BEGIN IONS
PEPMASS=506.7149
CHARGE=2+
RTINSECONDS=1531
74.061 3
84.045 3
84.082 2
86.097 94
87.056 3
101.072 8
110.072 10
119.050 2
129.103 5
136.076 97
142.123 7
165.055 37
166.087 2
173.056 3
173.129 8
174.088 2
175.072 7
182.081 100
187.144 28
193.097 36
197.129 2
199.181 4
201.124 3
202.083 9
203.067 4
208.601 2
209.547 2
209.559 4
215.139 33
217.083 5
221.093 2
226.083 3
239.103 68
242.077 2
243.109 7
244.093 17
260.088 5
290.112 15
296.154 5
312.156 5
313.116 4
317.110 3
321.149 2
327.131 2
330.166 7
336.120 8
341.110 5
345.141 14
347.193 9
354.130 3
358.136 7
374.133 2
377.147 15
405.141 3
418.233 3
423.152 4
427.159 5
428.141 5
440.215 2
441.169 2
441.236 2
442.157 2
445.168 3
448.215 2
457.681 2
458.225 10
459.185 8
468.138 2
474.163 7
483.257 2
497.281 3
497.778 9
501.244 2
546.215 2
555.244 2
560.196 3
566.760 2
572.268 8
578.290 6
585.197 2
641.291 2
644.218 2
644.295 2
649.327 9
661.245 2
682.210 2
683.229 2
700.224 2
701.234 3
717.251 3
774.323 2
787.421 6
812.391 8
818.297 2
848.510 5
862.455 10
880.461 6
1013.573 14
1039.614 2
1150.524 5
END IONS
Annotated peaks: immonium T 74.06, immonium Q-NH3 84.05, immonium L/I 86.10, immonium N 87.06, immonium Q 101.07, immonium Y 136.08, internal DG 173.06, internal NS-CO 174.09, internal SD-CO 175.07, y1 182.08, a2 187.14, b2-H2O 197.13, internal NS 202.08, internal SD 203.07, b2 215.14, internal TD 217.08, y2-H2O 221.09, y2 239.10, internal SDG-H2O 242.08, internal QN 243.11, internal DQ 244.09, internal SDG 260.09, b3-H2O 312.16, internal NSD 317.11, internal TDQ-H2O 327.13, b3 330.17, y3-H2O 336.12, internal TDQ 345.14, y3 354.13, internal DQN 358.14, internal NSDG 374.13, y4-H2O 423.15, b4-H2O 440.22, internal DQNS 445.17, b4 458.23, internal TDQN 459.19, b5-NH3 555.24, b5 572.27, b6-H2O 641.29, b7 774.32
Proposed peptide: ITDQNSDGY
Estimated probability: 99%
Molecular formula: C41H61N11O19; Precursor error: +0.7 ppm; Explained intensity: 65%; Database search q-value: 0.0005; Source protein: Desmoplakin (DSP, P15924); Location: 48-56; Organism: Homo sapiens; Order not fixed by the main ion series: I1-T2

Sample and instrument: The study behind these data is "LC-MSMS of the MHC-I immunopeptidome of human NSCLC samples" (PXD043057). Sample source (organism): Homo sapiens. Sample conditions: material: lung tumor tissue; clinical group: non-small cell lung carcinoma; extract: MHC class I immunoprecipitation (W6/32), eluted peptides. Peptides analyzed as is, no protease digest. MS instrument: orbitrap.